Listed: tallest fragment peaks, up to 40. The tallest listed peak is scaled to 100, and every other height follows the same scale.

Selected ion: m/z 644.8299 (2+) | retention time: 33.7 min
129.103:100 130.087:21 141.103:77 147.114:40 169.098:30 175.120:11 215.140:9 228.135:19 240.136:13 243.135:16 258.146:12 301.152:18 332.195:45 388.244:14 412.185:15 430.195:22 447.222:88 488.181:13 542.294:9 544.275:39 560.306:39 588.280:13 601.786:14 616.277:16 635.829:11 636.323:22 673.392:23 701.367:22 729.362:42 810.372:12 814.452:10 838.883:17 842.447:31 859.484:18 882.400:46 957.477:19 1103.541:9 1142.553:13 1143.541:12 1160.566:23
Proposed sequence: KGDEWIIN[Deamidated]GQK [very high]
PTMs: deamidation on N8; Monoisotopic mass: 1287.6459 Da; Mass error: -0.5 ppm; Backbone bonds with an ion: 9 of 10; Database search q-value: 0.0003
Fragment ions: 147.114 y1 | 332.195 y3 | 447.222 y4 | 560.306 y5 | 673.392 y6 | 1103.541 y9 | 1160.566 y10 | 301.152 b3 | 430.195 b4 | 616.277 b5 | 729.362 b6 | 842.447 b7 | 957.477 b8 | 1142.553 b10 | 129.103 y1-H2O | 130.087 y1-NH3 | 258.146 y2-NH3 | 1143.541 y10-NH3 | 169.098 b2-NH3 | 412.185 b4-H2O | 588.280 a5 | 701.367 a6 | 814.452 a7 | 635.829 p-H2O 2+ | 636.323 p-NH3 2+ | 488.181 int(GDEW)

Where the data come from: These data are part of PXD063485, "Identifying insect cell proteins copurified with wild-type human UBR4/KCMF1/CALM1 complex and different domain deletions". Organism: Trichoplusia ni. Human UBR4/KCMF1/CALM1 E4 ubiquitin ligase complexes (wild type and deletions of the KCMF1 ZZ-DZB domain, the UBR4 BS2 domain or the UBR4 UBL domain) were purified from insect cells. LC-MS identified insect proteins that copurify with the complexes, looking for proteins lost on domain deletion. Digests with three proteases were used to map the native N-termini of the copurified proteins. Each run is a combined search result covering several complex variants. The sample: strain: High Five cells; material: purified recombinant human UBR4/KCMF1/CALM1 complex with copurified insect proteins; extract: HisTrap affinity and size-exclusion purification. Digested with trypsin. MS2 spectra: HCD, acquired on Orbitrap Exploris 480.